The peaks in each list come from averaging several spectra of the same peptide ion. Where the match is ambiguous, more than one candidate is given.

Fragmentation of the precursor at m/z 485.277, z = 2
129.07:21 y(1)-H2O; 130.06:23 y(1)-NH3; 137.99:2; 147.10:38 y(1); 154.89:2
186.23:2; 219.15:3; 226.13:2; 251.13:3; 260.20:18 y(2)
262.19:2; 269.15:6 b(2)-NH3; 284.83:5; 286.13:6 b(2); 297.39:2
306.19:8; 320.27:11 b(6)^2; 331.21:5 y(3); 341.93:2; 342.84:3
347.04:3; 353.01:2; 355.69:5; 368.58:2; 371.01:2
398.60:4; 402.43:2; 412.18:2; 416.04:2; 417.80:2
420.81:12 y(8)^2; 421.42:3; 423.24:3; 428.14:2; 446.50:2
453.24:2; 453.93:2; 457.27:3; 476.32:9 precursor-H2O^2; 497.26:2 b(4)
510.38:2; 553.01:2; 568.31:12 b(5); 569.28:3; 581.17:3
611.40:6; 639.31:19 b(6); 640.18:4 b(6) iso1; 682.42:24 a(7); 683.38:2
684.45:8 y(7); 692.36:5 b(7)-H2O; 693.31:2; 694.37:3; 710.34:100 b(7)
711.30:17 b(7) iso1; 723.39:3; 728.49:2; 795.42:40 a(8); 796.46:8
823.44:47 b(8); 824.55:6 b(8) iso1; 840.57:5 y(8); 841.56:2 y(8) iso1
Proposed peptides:
1. ERPNAAAIK (confidence 99%)
Modifications: none | Share of listed intensity explained: 79% | Bond coverage: 7 of 8 | Residues whose order the peaks leave open: P3-N4

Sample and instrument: The sample material stems from Escherichia coli. Fragmentation was carried out by HCD. MS2 resolution: low (0.5 m/z tolerance).